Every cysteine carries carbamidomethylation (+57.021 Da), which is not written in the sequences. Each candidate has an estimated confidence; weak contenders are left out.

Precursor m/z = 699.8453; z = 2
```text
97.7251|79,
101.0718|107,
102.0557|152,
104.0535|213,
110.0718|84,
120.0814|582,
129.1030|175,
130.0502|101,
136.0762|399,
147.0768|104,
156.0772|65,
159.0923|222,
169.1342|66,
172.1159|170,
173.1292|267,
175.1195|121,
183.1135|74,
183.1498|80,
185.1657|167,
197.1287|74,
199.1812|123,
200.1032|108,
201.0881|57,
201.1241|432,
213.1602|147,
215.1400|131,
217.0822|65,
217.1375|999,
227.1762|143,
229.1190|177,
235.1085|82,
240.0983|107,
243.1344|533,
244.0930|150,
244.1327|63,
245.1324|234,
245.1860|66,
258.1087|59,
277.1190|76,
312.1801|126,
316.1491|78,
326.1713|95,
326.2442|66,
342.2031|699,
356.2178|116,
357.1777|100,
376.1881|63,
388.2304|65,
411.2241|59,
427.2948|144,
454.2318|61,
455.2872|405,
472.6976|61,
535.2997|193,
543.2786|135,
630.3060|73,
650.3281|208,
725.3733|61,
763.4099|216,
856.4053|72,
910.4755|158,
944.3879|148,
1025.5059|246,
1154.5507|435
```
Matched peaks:
| m/z | ion |
|---|---|
| 175.1195 | y1 |
| 388.2304 | y4 |
| 535.2997 | y5 |
| 650.3281 | y6 |
| 763.4099 | y7 |
| 910.4755 | y8 |
| 1025.5059 | y9 |
| 1154.5507 | y10 |
| 245.1324 | b2 |
| 217.1375 | a2 |
| 376.1881 | int DFL |
| 102.0557 | immonium E |
| 104.0535 | immonium M |
| 120.0814 | immonium F |
Assignment: MIEDFLDFGGVR
Probability: 99%
Other candidates: none in contention
Mods: none
Elemental formula: C63H95N15O19S
Theoretical neutral mass: 1397.6649 Da
Mass error: +7.9 ppm
Explained intensity: 35%
Backbone bonds with an ion: 8 of 11
Neutral mass: 1397.676 Da
Cleavage: one end was not made by the enzyme
Order not fixed by the main ion series: M1-I2, G9-V11

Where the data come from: Origin (species): Nematostella vectensis. Three female polyps per tube frozen in liquid nitrogen, lysed in 8 M urea/400 mM ammonium bicarbonate, centrifuged, BCA assay; 10 µg protein analysed by LC-MS/MS on Q Exactive Plus, label-free quantification, technical triplicates. Recorded for this sample: material: whole polyps (3 females pooled); strain: North Carolina population; treatment: control (20 °C, normal conditions). The proteins had been digested by trypsin. The technique used to fragment the peptides was HCD.